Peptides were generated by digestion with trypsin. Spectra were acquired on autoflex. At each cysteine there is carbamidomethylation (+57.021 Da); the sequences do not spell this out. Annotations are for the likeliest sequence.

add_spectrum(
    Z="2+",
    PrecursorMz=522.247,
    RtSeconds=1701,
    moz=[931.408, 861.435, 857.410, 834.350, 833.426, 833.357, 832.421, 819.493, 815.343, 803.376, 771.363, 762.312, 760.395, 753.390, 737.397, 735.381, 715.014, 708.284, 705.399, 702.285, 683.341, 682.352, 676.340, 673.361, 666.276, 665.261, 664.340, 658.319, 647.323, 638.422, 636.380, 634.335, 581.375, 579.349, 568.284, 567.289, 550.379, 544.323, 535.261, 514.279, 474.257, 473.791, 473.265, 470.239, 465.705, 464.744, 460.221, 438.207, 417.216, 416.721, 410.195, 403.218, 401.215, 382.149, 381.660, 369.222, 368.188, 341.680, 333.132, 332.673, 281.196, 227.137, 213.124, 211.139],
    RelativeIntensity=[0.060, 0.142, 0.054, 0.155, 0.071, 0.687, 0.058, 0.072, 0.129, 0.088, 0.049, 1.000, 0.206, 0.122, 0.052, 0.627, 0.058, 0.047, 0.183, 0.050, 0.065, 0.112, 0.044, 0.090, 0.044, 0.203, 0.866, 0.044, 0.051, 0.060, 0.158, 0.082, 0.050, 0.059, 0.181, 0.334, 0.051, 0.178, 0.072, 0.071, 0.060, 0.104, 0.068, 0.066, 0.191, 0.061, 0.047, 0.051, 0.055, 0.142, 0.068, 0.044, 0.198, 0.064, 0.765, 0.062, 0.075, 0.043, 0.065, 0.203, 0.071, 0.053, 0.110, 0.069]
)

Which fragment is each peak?
  401.22 y(3)
  665.26 y(5)
  333.13 y(5)++
  762.31 y(6)
  381.66 y(6)++
  833.36 y(7)
  465.71 y(8)++
  211.14 b(2)
  470.24 y(4)-H3PO4
  567.29 y(5)-H3PO4
  664.34 y(6)-H3PO4
  332.67 y(6)-H3PO4++
  735.38 y(7)-H3PO4
  815.34 y(7)-H2O
  368.19 y(7)-H3PO4++
  832.42 y(8)-H3PO4
  416.72 y(8)-H3PO4++
  473.27 prec-H3PO4++

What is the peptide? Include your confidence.
LPAPPS[Phospho]PER (prob. 99%)

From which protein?
Meiotic recombination protein REC8 homolog (REC8, O95072), residues 281 to 289.

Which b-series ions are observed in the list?
b2.

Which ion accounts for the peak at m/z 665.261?
m/z 665.261 is due to y(5), that is, the last 5 residues (PSPER), charge 1+.

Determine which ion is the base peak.
That peak, m/z 762.312, is y(6): the last 6 residues (PPSPER), charge 1+.